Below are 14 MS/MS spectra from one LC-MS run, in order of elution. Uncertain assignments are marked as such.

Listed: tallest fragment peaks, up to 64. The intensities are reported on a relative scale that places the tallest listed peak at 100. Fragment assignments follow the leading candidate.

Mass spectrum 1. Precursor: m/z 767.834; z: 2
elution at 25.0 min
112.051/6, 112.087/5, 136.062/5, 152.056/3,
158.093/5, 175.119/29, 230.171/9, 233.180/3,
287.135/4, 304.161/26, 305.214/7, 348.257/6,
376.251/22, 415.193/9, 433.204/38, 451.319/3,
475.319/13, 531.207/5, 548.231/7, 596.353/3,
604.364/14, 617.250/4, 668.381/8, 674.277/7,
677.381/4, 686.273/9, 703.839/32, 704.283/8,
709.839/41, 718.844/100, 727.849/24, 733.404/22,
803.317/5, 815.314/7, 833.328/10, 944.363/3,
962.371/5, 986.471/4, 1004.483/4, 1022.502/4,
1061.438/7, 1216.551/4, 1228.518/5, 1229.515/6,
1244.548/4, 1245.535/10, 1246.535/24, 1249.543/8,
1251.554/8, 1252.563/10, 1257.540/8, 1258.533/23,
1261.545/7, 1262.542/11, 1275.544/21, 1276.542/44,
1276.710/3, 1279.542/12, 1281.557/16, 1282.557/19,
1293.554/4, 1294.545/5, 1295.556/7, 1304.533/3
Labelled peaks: 175.119 y1, 304.161 y2, 433.204 y3, 548.231 y4, 376.251 b1, 475.319 b2, 604.364 b3, 733.404 b4, 158.093 y1-NH3, 287.135 y2-NH3, 415.193 y3-H2O, 531.207 y4-NH3, 617.250 y5-H3PO4, 704.283 y6-H3PO4, 833.328 y7-H3PO4, 962.371 y8-H3PO4, 1061.438 y9-H3PO4, 1004.483 b7-H3PO4, 348.257 a1, 718.844 p-H3PO4²⁺, 112.087 Imm-R-NH3, 305.214 cleaved tag
Assignment: [TMTpro]-AVEESS[Phospho]DEER, probability 0.85; alternatively [TMTpro]-AVEES[Phospho]SDEER, probability 0.15
The fragments leave the site open.
Protein: HIRA-interacting protein 3 (HIRIP3, Q9BW71)
Protein's organism: Homo sapiens

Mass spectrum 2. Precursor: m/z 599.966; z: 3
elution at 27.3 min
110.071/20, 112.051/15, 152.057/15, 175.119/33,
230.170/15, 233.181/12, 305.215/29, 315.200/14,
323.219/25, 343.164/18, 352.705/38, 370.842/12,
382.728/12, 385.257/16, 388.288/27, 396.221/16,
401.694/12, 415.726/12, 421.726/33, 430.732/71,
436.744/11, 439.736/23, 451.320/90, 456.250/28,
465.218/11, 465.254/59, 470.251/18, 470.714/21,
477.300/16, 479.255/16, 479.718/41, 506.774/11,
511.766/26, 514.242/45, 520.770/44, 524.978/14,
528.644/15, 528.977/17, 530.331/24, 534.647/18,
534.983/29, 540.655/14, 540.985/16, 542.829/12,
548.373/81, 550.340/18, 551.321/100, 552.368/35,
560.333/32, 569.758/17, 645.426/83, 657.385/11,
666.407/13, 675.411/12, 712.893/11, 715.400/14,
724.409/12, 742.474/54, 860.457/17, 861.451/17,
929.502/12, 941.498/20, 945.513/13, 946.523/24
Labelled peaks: 451.320 y1, 548.373 y2, 645.426 y3, 323.219 y3²⁺, 742.474 y4, 401.694 b4²⁺, 530.331 b2-H2O, 352.705 b4-H3PO4²⁺, 396.221 b5-H3PO4²⁺, 479.718 b6-H3PO4²⁺, 305.215 cleaved tag
Assignment: [TMTpro]-SRSS[Phospho]SS[Phospho]PPPK[TMTpro], probability 0.45; alternatively [TMTpro]-S[Phospho]RSSSS[Phospho]PPPK[TMTpro], probability 0.40; alternatively [TMTpro]-SRS[Phospho]SSS[Phospho]PPPK[TMTpro], probability 0.10
The fragments leave the site open.
Protein: Serine/arginine repetitive matrix protein 2 (SRRM2, Q9UQ35)
Protein's organism: Homo sapiens

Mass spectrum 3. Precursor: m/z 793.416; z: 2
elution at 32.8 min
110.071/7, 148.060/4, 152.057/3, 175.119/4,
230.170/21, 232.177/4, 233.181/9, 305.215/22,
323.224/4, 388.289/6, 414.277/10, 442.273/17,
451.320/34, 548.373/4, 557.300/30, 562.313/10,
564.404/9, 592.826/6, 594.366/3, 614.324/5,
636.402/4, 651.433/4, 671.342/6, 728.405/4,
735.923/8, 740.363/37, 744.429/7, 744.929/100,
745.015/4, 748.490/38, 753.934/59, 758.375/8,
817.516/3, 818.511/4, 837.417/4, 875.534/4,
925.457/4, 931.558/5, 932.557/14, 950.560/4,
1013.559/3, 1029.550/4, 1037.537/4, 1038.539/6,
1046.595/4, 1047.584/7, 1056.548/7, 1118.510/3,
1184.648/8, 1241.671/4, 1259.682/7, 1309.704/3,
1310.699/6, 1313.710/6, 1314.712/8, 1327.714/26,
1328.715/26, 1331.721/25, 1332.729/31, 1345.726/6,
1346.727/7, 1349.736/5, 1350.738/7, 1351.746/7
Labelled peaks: 451.320 y1, 564.404 y2, 651.433 y3, 748.490 y4, 442.273 b1, 557.300 b2, 614.324 b3, 671.342 b4, 817.516 y5-H3PO4, 931.558 y7-H3PO4, 740.363 b5-H3PO4, 837.417 b6-H3PO4, 1037.537 b8-H3PO4, 414.277 a1, 744.429 p-H3PO4²⁺, 110.071 Imm-H, 305.215 cleaved tag
Assignment: [TMTpro]-HDGGS[Phospho]PSIK[TMTpro], probability 0.99
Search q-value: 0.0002
Protein: Mediator of RNA polymerase II transcription subunit 1 (MED1, Q15648)
Protein's organism: Homo sapiens

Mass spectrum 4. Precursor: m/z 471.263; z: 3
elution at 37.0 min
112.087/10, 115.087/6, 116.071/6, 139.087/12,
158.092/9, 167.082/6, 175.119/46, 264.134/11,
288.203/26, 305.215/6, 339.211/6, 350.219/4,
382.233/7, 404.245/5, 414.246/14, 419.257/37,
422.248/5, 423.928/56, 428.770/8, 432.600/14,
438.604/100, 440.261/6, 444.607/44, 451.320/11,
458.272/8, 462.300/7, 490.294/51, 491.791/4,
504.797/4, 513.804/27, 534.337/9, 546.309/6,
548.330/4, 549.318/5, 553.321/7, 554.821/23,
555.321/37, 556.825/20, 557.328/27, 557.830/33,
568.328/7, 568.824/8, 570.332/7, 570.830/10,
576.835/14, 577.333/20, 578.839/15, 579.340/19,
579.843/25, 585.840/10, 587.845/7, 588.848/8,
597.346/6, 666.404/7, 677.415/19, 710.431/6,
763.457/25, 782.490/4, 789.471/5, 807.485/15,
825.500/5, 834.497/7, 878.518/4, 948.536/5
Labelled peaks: 175.119 y1, 288.203 y2, 419.257 b1, 490.294 b2, 428.770 b5²⁺, 158.092 y1-NH3, 458.272 y4-H3PO4, 513.804 b7-H3PO4²⁺, 462.300 a2, 438.604 p-H3PO4³⁺, 112.087 Imm-R-NH3, 305.215 cleaved tag
Assignment: [TMTpro]-NAPLRTS[Phospho]IR, probability 0.80; alternatively [TMTpro]-NAPLRT[Phospho]SIR, probability 0.15
The fragments leave the site open.
Protein: Protein TANC1 (TANC1, Q9C0D5)
Protein's organism: Homo sapiens

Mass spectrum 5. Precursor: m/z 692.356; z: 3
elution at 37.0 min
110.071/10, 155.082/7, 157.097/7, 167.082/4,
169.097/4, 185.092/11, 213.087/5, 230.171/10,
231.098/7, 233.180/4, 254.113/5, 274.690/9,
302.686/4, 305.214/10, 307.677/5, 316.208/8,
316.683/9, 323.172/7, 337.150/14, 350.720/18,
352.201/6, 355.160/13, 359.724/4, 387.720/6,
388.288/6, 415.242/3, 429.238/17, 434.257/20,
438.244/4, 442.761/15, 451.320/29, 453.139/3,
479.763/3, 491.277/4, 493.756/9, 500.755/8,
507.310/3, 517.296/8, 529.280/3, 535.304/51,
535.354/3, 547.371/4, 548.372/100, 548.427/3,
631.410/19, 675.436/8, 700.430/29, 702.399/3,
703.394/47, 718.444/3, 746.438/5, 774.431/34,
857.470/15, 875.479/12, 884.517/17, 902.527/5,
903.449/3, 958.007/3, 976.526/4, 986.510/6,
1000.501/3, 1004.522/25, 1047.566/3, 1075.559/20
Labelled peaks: 451.320 y1, 548.372 y2, 274.690 y2²⁺, 903.449 y5, 1000.501 y6, 500.755 y6²⁺, 434.257 b1, 535.304 b2, 703.394 b4, 774.431 b5, 875.479 b6, 1004.522 b7, 1075.559 b8, 631.410 y3-H3PO4, 316.208 y3-H3PO4²⁺, 718.444 y4-H3PO4, 359.724 y4-H3PO4²⁺, 902.527 y6-H3PO4, 517.296 b2-H2O, 857.470 b6-H2O, 986.510 b7-H2O, 507.310 a2, 746.438 a5, 976.526 a7, 1047.566 a8, 157.097 int(PS-CO), 167.082 int(PS-H2O), 169.097 int(PA), 185.092 int(PS), 213.087 int(TE-H2O), 231.098 int(TE), 453.139 int(PSST[Phospho]), 305.214 cleaved tag
Assignment: [TMTpro]-ETPAATEAPSST[Phospho]PK[TMTpro], probability 0.98
Protein: Brain acid soluble protein 1 (BASP1, P80723)
Protein's organism: Homo sapiens

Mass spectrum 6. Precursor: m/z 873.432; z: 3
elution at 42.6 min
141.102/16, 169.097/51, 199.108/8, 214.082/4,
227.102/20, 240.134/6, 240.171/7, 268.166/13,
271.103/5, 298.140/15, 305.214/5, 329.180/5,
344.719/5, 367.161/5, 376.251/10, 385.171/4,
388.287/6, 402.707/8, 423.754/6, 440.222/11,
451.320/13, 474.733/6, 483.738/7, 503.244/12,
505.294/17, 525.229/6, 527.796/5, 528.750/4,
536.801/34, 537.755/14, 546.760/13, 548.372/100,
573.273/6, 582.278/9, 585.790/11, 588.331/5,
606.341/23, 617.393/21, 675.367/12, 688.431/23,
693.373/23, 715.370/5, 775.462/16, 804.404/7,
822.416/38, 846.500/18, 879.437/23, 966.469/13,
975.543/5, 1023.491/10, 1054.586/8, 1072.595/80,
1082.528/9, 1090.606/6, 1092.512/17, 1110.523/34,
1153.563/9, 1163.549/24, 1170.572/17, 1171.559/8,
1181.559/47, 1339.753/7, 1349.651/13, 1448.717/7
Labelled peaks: 451.320 y1, 548.372 y2, 715.370 y3, 1170.572 y8, 585.790 y8²⁺, 376.251 b1, 505.294 b2, 606.341 b3, 693.373 b4, 822.416 b5, 879.437 b6, 966.469 b7, 1023.491 b8, 1110.523 b9, 1181.559 b10, 1349.651 b12, 1448.717 b13, 617.393 y3-H3PO4, 688.431 y4-H3PO4, 344.719 y4-H3PO4²⁺, 775.462 y5-H3PO4, 846.500 y6-H3PO4, 423.754 y6-H3PO4²⁺, 975.543 y7-H3PO4, 528.750 y7-NH3²⁺, 1072.595 y8-H3PO4, 536.801 y8-H3PO4²⁺, 1339.753 y11-H3PO4, 588.331 b3-H2O, 675.367 b4-H2O, 804.404 b5-H2O, 1092.512 b9-H2O, 1163.549 b10-H2O, 1082.528 a9, 1153.563 a10, 141.102 int(AP-CO), 169.097 int(AP), 199.108 int(PE-CO), 227.102 int(PE), 240.134 int(APA), 268.166 int(PAV), 298.140 int(PEA), 385.171 int(PEAS), 305.214 cleaved tag
Assignment: [TMTpro]-AETSEGSGSAPAVPEASAS[Phospho]PK[TMTpro], probability 0.99
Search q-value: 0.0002
Protein: Methyl-CpG-binding protein 2 (MECP2, P51608)
Protein's organism: Homo sapiens

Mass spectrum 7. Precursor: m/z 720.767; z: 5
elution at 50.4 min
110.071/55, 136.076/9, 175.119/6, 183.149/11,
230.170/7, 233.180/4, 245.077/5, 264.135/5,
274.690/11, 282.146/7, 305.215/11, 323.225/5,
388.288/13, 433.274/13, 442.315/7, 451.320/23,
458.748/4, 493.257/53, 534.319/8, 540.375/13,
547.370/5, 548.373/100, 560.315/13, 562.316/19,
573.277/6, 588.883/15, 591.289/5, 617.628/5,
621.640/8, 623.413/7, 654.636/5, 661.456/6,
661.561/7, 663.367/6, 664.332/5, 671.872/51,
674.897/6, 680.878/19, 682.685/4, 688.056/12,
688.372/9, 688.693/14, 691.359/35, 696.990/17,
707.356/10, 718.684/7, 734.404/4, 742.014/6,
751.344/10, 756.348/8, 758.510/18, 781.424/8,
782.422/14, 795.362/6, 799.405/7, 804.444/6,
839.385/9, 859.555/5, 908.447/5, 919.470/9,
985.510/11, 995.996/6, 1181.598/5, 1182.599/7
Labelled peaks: 451.320 y1, 548.373 y2, 274.690 y2²⁺, 661.456 y3, 758.510 y4, 859.555 y5, 674.897 y10²⁺, 458.748 b4²⁺, 756.348 b9²⁺, 696.990 b14³⁺, 751.344 b15³⁺, 985.510 b5-H3PO4, 493.257 b5-H3PO4²⁺, 707.356 b9-H3PO4²⁺, 799.405 b11-H3PO4²⁺, 839.385 b11-H2O²⁺, 995.996 b14-H3PO4²⁺, 264.135 int(PPS-H2O), 282.146 int(PPS), 591.289 int(PPSHAT), 110.071 Imm-H, 136.076 Imm-Y, 305.215 cleaved tag
Assignment: [TMTpro]-YREYS[Phospho]PPYAPSHQQYPPSHATPLPK[TMTpro], probability 0.90
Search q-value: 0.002
Protein: Zinc finger CCCH domain-containing protein 4 (ZC3H4, Q9UPT8)
Protein's organism: Homo sapiens

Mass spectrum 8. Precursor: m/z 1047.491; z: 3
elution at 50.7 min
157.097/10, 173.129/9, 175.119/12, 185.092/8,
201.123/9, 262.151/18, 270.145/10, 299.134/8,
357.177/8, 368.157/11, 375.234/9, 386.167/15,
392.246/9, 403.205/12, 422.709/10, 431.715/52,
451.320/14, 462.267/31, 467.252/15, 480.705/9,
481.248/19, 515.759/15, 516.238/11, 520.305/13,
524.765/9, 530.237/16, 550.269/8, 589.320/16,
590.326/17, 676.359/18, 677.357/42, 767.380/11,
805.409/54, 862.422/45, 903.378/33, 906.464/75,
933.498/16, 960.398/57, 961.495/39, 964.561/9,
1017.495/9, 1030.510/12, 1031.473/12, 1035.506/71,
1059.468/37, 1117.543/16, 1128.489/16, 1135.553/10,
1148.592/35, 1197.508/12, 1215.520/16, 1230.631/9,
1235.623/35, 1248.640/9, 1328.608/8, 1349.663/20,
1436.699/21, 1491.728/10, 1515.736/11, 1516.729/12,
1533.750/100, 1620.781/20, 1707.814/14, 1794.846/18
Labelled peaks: 175.119 y1, 262.151 y2, 375.234 y3, 462.267 y4, 590.326 y5, 677.357 y6, 805.409 y7, 906.464 y8, 1035.506 y9, 1148.592 y10, 1235.623 y11, 1349.663 y12, 1436.699 y13, 1533.750 y14, 767.380 y14²⁺, 1620.781 y15, 1707.814 y16, 1794.846 y17, 392.246 b1, 520.305 b2, 903.378 b5, 960.398 b6, 1059.468 b7, 1017.495 y9-H2O, 1515.736 y14-H2O, 1516.729 y14-NH3, 589.320 b3-H3PO4, 676.359 b4-H3PO4, 862.422 b6-H3PO4, 961.495 b7-H3PO4, 1128.489 b8-H2O, 1135.553 b9-H3PO4, 1215.520 b9-H2O, 1248.640 b10-H3PO4, 1328.608 b10-H2O, 1031.473 a7, 157.097 int(GV), 173.129 int(SL-CO), 185.092 int(SP), 201.123 int(SL), 299.134 int(PSN), 386.167 int(SPSN)
Assignment: [TMTpro]-SQS[Phospho]SEGVSSLSSSPSNSLETQSQSLSR, probability 0.80; alternatively [TMTpro]-SQSS[Phospho]EGVSSLSSSPSNSLETQSQSLSR, probability 0.15
The fragments leave the site open.
Protein: Ubiquitin conjugation factor E4 B (UBE4B, O95155)
Protein's organism: Homo sapiens

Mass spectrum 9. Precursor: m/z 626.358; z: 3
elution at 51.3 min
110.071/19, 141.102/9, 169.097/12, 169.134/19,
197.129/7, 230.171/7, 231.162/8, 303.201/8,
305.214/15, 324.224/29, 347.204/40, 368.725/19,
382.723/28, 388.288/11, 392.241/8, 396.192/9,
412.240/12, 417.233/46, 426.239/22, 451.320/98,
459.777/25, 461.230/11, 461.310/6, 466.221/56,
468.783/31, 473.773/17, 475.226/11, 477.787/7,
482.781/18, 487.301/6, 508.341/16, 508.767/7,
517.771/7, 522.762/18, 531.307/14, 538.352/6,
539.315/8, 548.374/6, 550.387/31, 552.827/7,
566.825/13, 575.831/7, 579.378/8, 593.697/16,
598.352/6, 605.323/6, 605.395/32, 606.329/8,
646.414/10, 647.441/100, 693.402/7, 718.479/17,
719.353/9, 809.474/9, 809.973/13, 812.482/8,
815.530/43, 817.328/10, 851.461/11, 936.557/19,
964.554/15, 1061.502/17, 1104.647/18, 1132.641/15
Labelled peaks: 451.320 y1, 550.387 y2, 647.441 y3, 324.224 y3²⁺, 718.479 y4, 815.530 y5, 461.310 b1, 231.162 b1²⁺, 396.192 b3²⁺, 475.226 b5²⁺, 693.402 b3-H3PO4, 347.204 b3-H3PO4²⁺, 382.723 b4-H3PO4²⁺, 851.461 b5-H3PO4, 426.239 b5-H3PO4²⁺, 466.221 b5-H2O²⁺, 964.554 b6-H3PO4, 482.781 b6-H3PO4²⁺, 522.762 b6-H2O²⁺, 531.307 b7-H3PO4²⁺, 1132.641 b8-H3PO4, 566.825 b8-H3PO4²⁺, 593.697 p-H3PO4³⁺, 141.102 int(PA-CO), 169.097 int(PA), 169.134 int(PV-CO), 197.129 int(PV), 305.214 cleaved tag
Assignment: [TMTpro]-RYS[Phospho]ASLPAPVK[TMTpro], probability 0.99
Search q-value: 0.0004
Protein: Tetratricopeptide repeat protein 39B (TTC39B, Q5VTQ0)
Protein's organism: Homo sapiens

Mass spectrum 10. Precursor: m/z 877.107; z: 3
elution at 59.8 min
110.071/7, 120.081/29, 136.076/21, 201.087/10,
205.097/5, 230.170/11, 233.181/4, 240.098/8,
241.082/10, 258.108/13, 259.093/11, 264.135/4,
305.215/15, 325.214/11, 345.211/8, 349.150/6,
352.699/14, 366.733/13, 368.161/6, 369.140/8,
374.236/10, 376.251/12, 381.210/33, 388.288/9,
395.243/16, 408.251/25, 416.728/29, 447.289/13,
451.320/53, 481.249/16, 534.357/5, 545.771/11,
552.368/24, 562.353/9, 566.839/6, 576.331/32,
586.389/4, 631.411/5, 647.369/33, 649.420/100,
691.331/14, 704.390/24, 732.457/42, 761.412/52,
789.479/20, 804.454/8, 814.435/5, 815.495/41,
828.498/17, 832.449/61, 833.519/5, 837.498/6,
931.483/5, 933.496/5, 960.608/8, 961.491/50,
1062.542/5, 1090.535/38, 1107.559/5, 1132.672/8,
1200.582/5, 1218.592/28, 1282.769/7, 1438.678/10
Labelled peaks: 451.320 y1, 552.368 y2, 649.420 y3, 325.214 y3²⁺, 931.483 y5, 376.251 b1, 447.289 b2, 576.331 b3, 647.369 b4, 704.390 b5, 761.412 b6, 832.449 b7, 961.491 b8, 1090.535 b9, 1218.592 b10, 1438.678 b12, 534.357 y2-H2O, 631.411 y3-H2O, 732.457 y4-H3PO4, 366.733 y4-H3PO4²⁺, 814.435 b7-H2O, 1200.582 b10-H2O, 804.454 a7, 933.496 a8, 1062.542 a9, 201.087 int(AE), 205.097 int(GF), 240.098 int(EQ-H2O), 241.082 int(EE-H2O), 258.108 int(EQ), 259.093 int(EE), 349.150 int(QYG), 368.161 int(YGF), 120.081 Imm-F, 136.076 Imm-Y, 305.215 cleaved tag
Assignment: [TMTpro]-AAEAGGAEEQYGFLTT[Phospho]PTK[TMTpro], probability 0.99
Protein: Microtubule-associated protein 1B (MAP1B, P46821)
Protein's organism: Homo sapiens

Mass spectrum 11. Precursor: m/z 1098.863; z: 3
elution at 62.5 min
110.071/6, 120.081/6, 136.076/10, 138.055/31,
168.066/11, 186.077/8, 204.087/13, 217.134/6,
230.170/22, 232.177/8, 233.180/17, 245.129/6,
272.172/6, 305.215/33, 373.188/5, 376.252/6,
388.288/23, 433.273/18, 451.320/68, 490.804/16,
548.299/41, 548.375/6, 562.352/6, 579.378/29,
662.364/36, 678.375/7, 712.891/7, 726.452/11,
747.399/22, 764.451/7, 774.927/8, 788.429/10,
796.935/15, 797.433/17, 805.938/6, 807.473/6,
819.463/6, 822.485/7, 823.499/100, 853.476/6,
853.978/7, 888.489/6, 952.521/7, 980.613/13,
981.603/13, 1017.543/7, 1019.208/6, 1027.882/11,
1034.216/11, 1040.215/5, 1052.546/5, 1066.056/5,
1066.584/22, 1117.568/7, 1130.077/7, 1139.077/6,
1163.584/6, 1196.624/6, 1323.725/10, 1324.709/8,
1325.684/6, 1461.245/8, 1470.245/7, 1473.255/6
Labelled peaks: 451.320 y1, 579.378 y2, 726.452 y3, 823.499 y4, 1066.584 y7, 433.273 b1, 548.299 b2, 490.804 b3²⁺, 1323.725 b6, 662.364 b6²⁺, 712.891 b7²⁺, 562.352 y2-NH3, 747.399 b8-H3PO4²⁺, 796.935 b9-H3PO4²⁺, 853.476 b10-H3PO4²⁺, 217.134 int(PF-CO), 245.129 int(PF), 373.188 int(PFQ), 120.081 Imm-F, 305.215 cleaved tag, 797.433 b9-H3PO4²⁺ M+1, 853.978 b10-H3PO4²⁺ M+1
Assignment: [TMTpro]-QDK[TMTpro]PMDTS[Phospho]VLS[Phospho]EEGGEPFQK[TMTpro], probability 0.90; alternatively [TMTpro]-QDK[TMTpro]PMDT[Phospho]SVLS[Phospho]EEGGEPFQK[TMTpro], probability 0.05
The fragments leave the site open.
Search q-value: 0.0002
Protein: TP53-binding protein 1 (TP53BP1, Q12888)
Protein's organism: Homo sapiens

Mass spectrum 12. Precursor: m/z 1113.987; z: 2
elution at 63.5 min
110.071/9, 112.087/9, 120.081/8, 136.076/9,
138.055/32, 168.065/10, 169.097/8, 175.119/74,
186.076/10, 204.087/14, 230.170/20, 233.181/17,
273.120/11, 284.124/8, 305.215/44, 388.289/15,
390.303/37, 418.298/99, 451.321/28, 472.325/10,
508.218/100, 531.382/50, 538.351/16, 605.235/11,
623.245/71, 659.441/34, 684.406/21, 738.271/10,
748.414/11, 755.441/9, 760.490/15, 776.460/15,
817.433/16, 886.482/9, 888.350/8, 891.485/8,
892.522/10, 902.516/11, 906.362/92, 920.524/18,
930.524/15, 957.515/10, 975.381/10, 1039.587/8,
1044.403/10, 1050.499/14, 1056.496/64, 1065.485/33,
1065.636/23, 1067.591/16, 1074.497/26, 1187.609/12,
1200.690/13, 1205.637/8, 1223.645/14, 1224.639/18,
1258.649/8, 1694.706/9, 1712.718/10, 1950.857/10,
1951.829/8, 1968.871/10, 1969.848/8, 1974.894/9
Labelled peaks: 175.119 y1, 508.218 y4, 623.245 y5, 738.271 y6, 906.362 y8, 418.298 b1, 531.382 b2, 659.441 b3, 760.490 b4, 920.524 b5, 1067.591 b6, 273.120 y2-NH3, 605.235 y5-H2O, 888.350 y8-H2O, 975.381 y9-H3PO4, 902.516 b5-H2O, 1223.645 b8-H3PO4, 390.303 a1, 892.522 a5, 1039.587 a6, 169.097 int(PA), 284.124 int(PAD), 112.087 Imm-R-NH3, 120.081 Imm-F, 305.215 cleaved tag, 1224.639 b8-H3PO4 M+1
Assignment: [TMTpro]-LLQTC[Carbamidomethyl]FSS[Phospho]PADDSMDR, probability 0.95
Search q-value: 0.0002
Protein: Hsp70-binding protein 1 (HSPBP1, Q9NZL4)
Protein's organism: Homo sapiens

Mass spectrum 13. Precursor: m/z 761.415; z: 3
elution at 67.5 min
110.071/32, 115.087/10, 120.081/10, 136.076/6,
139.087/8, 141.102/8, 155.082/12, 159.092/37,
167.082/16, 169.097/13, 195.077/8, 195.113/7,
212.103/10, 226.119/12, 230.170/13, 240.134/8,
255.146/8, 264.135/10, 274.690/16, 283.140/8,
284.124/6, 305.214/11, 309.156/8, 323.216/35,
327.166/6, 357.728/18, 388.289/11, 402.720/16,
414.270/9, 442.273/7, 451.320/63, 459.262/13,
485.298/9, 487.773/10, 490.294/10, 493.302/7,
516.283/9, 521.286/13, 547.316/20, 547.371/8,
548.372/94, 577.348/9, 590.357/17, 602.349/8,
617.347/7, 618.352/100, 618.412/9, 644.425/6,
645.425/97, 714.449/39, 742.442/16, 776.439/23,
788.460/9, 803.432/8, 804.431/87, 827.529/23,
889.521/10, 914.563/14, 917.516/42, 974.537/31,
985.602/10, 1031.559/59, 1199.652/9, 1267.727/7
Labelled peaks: 451.320 y1, 548.372 y2, 274.690 y2²⁺, 645.425 y3, 323.216 y3²⁺, 490.294 b3, 547.316 b4, 618.352 b5, 804.431 b6, 917.516 b7, 974.537 b8, 1031.559 b9, 1199.652 b11, 714.449 y4-H3PO4, 357.728 y4-H3PO4²⁺, 827.529 y5-H3PO4, 414.270 y5-H3PO4²⁺, 914.563 y6-H3PO4, 985.602 y7-H3PO4, 493.302 y7-H3PO4²⁺, 577.348 y9-H3PO4²⁺, 1267.727 y11-H3PO4, 590.357 a5, 776.439 a6, 889.521 a7, 141.102 int(PA-CO), 155.082 int(GP), 169.097 int(PA), 195.113 int(PP), 212.103 int(GGP), 226.119 int(GPA), 240.134 int(PAA), 283.140 int(GGPA), 327.166 int(PAAS), 159.092 Imm-W, 305.214 cleaved tag
Assignment: [TMTpro]-GGAGAWLGGPAASLS[Phospho]PPK[TMTpro], probability 0.99
Protein: snRNA-activating protein complex subunit 4 (SNAPC4, Q5SXM2)
Protein's organism: Homo sapiens

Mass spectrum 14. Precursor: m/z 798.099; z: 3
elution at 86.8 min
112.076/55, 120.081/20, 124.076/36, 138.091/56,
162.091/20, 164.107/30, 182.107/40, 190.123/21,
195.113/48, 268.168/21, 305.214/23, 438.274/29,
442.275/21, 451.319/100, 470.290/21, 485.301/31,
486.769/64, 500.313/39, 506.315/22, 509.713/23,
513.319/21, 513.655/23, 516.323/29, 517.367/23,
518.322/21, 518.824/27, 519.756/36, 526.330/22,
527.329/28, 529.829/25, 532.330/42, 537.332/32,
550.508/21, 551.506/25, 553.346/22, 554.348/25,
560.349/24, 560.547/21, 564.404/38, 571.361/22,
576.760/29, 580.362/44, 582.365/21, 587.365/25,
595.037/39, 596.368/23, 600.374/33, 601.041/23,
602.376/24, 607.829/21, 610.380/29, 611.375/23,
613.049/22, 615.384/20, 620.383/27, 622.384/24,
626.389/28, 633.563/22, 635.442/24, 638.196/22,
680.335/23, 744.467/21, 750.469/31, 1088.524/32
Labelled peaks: 451.319 y1, 564.404 y2, 635.442 y3, 750.469 y4, 517.367 b2, 1088.524 b7, 305.214 cleaved tag
Assignment: [TMTpro]-VLS[Phospho]TSTDLEAAVADALK[TMTpro], probability 0.35; alternatively [TMTpro]-VLST[Phospho]STDLEAAVADALK[TMTpro], probability 0.30; alternatively [TMTpro]-VLSTS[Phospho]TDLEAAVADALK[TMTpro], probability 0.20
The fragments leave the site open.
Protein: CLIP-associating protein 1 (CLASP1, Q7Z460)
Protein's organism: Homo sapiens

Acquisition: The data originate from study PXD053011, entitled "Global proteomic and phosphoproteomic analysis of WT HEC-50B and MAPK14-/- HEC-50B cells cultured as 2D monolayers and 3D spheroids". Sample: Homo sapiens. Experimental condition: strain: HEC-50B; material: cells; time: 12 days culture; extract: phosphopeptides (Fe-NTA enrichment); mixed conditions: wild type and MAPK14 knockout, 2D monolayer and 3D spheroid; fraction: 1. The proteins were cleaved with trypsin. How were the spectra acquired? On Orbitrap Exploris 480, using HCD.